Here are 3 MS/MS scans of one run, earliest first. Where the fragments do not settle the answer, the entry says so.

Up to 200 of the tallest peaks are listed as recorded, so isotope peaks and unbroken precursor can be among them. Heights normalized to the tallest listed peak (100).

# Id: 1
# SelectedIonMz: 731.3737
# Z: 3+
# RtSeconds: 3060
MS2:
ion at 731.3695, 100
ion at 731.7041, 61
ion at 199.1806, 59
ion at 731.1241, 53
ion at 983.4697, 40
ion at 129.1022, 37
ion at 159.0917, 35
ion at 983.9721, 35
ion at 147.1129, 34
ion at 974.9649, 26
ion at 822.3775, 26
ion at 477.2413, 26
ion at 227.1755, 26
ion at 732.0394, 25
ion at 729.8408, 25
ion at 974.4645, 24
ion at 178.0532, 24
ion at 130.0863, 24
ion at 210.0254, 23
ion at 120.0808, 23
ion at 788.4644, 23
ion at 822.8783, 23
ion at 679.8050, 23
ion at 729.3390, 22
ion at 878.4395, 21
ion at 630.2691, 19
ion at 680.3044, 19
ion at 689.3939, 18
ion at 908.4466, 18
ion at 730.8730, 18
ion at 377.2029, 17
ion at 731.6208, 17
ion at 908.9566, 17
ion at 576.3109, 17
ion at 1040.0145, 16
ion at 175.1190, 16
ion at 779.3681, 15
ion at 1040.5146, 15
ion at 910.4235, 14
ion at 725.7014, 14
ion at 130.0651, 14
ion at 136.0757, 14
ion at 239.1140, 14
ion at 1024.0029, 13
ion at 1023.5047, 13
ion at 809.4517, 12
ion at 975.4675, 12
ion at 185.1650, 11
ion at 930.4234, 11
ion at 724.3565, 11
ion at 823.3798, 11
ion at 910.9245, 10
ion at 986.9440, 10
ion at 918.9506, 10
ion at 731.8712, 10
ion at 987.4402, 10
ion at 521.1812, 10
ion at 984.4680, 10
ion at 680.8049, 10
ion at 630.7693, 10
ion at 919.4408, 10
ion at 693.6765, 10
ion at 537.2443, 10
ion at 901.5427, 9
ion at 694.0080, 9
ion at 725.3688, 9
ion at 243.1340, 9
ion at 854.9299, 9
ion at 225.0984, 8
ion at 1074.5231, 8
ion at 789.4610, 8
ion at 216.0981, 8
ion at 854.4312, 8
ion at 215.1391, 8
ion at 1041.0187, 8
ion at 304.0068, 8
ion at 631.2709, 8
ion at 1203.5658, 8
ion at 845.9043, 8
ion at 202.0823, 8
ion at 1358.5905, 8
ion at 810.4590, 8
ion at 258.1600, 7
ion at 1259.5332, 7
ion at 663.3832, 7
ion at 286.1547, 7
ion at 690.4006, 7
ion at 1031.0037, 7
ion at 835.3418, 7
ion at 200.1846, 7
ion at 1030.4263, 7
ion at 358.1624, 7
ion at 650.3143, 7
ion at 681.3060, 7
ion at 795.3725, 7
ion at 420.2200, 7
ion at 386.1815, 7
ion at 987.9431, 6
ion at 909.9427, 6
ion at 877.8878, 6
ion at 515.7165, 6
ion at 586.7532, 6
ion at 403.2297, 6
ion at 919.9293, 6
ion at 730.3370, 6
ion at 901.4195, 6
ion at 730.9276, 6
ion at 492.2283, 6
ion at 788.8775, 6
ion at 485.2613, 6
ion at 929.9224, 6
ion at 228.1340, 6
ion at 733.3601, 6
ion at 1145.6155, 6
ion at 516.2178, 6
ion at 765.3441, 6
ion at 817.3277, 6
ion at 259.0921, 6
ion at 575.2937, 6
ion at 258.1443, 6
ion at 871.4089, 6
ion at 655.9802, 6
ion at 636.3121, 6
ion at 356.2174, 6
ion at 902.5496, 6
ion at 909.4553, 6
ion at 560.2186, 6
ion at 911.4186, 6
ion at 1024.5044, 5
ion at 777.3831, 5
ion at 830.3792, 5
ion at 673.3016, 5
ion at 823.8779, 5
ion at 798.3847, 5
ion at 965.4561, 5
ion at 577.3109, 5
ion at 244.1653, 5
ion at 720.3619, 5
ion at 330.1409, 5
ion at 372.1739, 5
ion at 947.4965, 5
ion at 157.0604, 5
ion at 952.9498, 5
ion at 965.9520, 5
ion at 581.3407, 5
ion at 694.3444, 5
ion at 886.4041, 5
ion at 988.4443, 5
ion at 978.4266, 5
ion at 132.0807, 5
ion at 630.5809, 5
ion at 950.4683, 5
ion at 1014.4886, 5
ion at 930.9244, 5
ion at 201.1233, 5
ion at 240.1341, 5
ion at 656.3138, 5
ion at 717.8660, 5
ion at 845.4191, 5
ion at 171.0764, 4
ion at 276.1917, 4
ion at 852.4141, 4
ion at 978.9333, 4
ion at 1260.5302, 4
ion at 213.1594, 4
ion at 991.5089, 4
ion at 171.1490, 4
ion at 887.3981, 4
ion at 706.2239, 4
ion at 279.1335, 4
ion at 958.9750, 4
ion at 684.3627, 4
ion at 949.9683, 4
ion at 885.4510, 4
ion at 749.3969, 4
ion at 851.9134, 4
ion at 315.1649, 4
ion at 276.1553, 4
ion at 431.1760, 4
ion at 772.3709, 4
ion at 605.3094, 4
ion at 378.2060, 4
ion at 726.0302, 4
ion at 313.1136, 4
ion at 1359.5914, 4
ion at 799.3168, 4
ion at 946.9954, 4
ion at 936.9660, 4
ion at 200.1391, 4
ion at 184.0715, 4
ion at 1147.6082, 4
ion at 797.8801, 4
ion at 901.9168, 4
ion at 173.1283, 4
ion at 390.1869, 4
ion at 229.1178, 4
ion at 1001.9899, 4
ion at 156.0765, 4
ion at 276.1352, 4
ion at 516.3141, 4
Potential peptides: {"LLEEIEEKNPQLIIDTEK plus a calcium ion in place of two protons (+37.947 Da), site not determined": "40%", "another sequence or form": "60%"}
Annotated peaks:
129.1022: y1-H2O
130.0863: y1-NH3
147.1129: y1
199.1806: a2
200.1846: a2 isotope
227.1755: b2
258.1443: y2-H2O
276.1553: y2
356.2174: b3
372.1739: internal LEE
377.2029: y3
378.2060: y3 isotope
485.2613: b4
492.2283: y4
605.3094: y5
655.9802: y16(3+)
656.3138: y16(3+) isotope
693.6765: y17(3+)
694.0080: y17(3+) isotope
694.3444: y17(3+) 2nd isotope
724.3565: y12-H2O(2+)
725.3688: precursor-H2O(3+)
725.7014: precursor-NH3(3+)
726.0302: precursor-NH3(3+) isotope
729.3390: b12-NH3(2+)
729.8408: b12-NH3(2+) isotope
730.3370: b12-NH3(2+) 2nd isotope
731.3695: precursor(3+)
731.7041: precursor(3+) isotope
732.0394: precursor(3+) 2nd isotope
733.3601: y12(2+)
788.8775: y13-H2O(2+)
797.8801: y13(2+)
798.3847: y13(2+) isotope
845.4191: y14-H2O(2+)
845.9043: y14-NH3(2+)
854.4312: y14(2+)
854.9299: y14(2+) isotope
908.4466: b15(2+)
909.9427: y15-H2O(2+)
918.9506: y15(2+)
949.9683: b16-H2O(2+)
950.4683: b16-H2O(2+) isotope
958.9750: b16(2+)
974.4645: y16-H2O(2+)
974.9649: y16-H2O(2+) isotope
975.4675: y16-H2O(2+) 2nd isotope
983.4697: y16(2+)
983.9721: y16(2+) isotope
984.4680: y16(2+) 2nd isotope
1014.4886: b17-H2O(2+)
1023.5047: b17(2+)
1024.0029: b17(2+) isotope
1024.5044: b17(2+) 2nd isotope
1031.0037: y17-H2O(2+)
1040.0145: y17(2+)
1040.5146: y17(2+) isotope
1041.0187: y17(2+) 2nd isotope

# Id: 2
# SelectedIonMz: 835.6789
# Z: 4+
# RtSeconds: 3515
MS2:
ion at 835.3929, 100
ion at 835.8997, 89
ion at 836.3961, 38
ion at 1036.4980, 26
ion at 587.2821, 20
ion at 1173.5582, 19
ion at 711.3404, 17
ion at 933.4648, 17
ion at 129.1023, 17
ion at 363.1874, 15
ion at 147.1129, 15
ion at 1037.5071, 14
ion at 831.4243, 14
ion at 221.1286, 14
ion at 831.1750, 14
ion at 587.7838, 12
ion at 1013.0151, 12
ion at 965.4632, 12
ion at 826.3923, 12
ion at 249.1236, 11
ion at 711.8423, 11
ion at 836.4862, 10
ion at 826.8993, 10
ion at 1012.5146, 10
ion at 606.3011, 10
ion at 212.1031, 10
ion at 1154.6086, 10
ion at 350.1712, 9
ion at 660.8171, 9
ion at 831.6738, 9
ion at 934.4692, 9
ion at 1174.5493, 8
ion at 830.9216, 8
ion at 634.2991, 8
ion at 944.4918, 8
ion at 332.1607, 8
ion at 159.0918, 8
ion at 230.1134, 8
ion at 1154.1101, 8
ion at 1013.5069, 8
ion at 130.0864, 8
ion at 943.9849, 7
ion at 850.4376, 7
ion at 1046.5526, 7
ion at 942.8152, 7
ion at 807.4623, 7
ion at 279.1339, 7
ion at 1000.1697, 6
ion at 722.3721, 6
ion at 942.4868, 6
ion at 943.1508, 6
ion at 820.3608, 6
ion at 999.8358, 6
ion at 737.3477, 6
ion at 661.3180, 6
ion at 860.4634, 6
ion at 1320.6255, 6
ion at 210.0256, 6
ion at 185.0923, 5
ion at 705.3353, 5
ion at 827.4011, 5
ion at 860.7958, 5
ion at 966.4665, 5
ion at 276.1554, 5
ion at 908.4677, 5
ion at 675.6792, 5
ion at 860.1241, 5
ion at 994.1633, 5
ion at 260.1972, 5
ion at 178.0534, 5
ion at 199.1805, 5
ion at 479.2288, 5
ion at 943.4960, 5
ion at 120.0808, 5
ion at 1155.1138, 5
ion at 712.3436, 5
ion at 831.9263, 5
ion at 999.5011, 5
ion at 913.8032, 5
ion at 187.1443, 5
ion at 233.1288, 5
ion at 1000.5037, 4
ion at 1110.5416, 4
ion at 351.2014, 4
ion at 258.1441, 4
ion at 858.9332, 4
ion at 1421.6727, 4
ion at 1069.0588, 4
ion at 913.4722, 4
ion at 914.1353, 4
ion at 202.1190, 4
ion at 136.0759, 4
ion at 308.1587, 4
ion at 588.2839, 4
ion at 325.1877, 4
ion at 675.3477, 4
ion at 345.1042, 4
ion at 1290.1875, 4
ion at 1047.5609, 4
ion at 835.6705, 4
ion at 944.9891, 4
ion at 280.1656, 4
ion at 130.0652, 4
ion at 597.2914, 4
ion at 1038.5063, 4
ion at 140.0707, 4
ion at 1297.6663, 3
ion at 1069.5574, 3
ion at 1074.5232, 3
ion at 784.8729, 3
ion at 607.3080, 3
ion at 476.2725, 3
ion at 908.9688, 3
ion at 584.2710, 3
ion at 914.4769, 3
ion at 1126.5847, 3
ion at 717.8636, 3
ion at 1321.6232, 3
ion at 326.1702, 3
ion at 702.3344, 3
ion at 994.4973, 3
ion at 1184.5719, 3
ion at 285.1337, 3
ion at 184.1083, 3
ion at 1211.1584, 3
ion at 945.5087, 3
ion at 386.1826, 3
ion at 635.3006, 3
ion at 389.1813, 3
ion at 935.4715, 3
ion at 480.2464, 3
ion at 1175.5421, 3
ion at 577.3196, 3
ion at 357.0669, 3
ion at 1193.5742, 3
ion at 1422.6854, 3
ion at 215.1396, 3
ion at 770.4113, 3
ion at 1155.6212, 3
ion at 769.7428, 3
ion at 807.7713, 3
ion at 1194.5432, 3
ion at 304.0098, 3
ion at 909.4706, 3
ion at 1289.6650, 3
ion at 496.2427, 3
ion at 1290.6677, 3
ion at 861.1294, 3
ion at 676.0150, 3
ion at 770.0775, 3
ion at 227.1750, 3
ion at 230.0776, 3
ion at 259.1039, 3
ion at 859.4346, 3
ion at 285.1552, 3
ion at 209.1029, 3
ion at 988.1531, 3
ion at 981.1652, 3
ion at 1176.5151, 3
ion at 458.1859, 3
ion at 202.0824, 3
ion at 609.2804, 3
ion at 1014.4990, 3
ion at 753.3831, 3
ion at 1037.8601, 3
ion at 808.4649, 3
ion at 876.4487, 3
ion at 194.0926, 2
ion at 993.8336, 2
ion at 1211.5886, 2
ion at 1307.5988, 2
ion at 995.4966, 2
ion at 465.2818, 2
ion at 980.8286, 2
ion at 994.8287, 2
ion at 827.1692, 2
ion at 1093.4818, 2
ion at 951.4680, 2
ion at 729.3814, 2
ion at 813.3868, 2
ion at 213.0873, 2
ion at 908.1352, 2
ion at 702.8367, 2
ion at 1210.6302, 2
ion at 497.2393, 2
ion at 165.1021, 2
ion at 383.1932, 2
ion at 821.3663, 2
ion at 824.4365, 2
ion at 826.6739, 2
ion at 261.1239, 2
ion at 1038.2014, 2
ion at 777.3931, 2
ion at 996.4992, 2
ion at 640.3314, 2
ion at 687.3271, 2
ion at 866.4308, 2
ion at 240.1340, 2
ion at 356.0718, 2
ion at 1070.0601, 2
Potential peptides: unknown

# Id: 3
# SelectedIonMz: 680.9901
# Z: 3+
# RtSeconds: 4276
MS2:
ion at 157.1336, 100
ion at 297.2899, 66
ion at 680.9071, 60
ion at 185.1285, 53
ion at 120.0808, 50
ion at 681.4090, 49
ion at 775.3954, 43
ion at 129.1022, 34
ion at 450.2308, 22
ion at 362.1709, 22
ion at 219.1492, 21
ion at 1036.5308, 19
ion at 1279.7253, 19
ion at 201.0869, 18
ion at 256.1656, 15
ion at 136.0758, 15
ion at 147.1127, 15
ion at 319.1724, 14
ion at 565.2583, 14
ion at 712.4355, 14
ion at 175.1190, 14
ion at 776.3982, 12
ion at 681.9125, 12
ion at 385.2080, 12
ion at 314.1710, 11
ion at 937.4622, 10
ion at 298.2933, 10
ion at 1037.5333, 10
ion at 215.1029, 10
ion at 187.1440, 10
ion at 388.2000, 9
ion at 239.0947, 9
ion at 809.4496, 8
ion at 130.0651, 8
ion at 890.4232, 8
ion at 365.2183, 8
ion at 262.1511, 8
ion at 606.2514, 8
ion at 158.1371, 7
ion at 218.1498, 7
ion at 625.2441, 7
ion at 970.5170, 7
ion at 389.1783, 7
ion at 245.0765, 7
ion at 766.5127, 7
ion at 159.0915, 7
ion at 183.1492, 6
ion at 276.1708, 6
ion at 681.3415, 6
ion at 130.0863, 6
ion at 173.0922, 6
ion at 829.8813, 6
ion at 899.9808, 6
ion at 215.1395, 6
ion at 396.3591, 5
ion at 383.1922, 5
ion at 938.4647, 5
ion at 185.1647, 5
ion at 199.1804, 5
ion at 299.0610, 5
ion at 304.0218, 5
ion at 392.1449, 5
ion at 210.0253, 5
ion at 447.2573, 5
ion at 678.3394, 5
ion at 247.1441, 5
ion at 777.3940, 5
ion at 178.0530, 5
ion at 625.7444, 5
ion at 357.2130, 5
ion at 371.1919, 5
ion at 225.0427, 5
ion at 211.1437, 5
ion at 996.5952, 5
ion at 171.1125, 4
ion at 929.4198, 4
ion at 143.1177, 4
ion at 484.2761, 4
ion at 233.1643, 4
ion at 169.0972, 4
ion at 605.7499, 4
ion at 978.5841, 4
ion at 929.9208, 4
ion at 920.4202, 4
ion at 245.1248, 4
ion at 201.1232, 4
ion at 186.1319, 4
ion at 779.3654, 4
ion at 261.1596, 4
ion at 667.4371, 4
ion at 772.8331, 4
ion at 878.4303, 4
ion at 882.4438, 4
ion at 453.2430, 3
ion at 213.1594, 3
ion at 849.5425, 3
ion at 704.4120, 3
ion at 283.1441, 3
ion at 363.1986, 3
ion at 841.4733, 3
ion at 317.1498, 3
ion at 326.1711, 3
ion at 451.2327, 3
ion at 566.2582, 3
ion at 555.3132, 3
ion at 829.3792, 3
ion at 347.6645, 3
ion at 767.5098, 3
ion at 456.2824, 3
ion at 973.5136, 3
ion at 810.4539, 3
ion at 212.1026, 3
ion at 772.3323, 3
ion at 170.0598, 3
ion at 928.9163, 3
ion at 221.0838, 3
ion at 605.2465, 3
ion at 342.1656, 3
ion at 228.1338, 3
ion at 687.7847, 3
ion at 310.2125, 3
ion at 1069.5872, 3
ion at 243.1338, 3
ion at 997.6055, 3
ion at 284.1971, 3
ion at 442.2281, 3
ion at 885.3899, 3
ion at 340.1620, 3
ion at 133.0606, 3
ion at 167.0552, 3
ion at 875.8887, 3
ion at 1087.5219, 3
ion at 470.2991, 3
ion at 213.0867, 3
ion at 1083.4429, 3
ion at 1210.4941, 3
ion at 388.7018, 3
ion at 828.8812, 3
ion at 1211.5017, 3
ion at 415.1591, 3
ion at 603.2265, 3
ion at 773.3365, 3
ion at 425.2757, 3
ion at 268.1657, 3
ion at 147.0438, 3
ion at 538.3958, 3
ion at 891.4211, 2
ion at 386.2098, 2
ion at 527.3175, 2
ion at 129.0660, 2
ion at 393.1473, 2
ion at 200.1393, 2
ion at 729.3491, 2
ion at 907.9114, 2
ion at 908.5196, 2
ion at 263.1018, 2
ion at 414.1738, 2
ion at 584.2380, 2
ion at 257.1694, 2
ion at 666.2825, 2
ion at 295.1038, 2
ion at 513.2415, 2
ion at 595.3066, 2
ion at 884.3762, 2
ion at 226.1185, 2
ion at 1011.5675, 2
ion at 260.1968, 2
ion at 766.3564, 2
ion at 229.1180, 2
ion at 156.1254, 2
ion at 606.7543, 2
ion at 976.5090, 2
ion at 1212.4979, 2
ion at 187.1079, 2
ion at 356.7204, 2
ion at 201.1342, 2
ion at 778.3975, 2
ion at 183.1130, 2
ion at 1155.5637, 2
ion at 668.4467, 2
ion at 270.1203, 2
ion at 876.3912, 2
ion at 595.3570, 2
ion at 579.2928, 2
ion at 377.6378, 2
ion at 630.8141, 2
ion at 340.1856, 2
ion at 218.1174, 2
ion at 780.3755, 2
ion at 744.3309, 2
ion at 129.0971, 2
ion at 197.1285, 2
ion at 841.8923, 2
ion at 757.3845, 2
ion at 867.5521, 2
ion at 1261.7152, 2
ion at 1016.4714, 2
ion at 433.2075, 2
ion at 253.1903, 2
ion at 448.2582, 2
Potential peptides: {"AIAELGIYPAVDPLDSTSR plus an iron(III) ion in place of three protons (+52.911 Da), site not determined": "90%"}
Source protein: ATP synthase F(1) complex subunit beta, mitochondrial (ATP5F1B, P06576)
Annotated peaks:
136.0758: immonium Y
157.1336: a2
158.1371: a2 isotope
175.1190: y1
185.1285: b2
186.1319: b2 isotope
245.1248: y2-NH3
256.1656: b3
257.1694: b3 isotope
262.1511: y2
268.1657: internal PAV
284.1971: internal LGI
314.1710: internal IAE
326.1711: internal PLD
357.2130: a4
363.1986: y3
371.1919: internal AELG
385.2080: b4
386.2098: b4 isotope
388.2000: y7(2+)
388.7018: y7(2+) isotope
433.2075: y4-NH3
447.2573: internal LGIY
448.2582: internal LGIY isotope
450.2308: y4
451.2327: y4 isotope
527.3175: a6
555.3132: b6
565.2583: y5
566.2582: y5 isotope
605.7499: y11(2+)
678.3394: y6
757.3845: y7-H2O
772.3323: y14(2+)
772.8331: y14(2+) isotope
773.3365: y14(2+) 2nd isotope
775.3954: y7
776.3982: y7 isotope
828.8812: y15(2+)
829.3792: y15(2+) isotope
829.8813: y15(2+) 2nd isotope
928.9163: y17(2+)
929.4198: y17(2+) isotope
929.9208: y17(2+) 2nd isotope
1210.4941: y11
1211.5017: y11 isotope
1212.4979: y11 2nd isotope

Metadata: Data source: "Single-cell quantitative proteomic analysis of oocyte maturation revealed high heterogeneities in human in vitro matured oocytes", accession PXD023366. The sample was obtained from Homo sapiens. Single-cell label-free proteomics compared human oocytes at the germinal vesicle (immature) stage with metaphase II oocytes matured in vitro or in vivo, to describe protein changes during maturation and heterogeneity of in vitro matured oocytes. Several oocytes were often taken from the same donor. Sample details: material: oocyte (single cell); time: germinal vesicle stage; treatment: none (immature). Protein digestion was performed with trypsin. The fragmentation method was HCD, and the measurements were made on Q Exactive HF.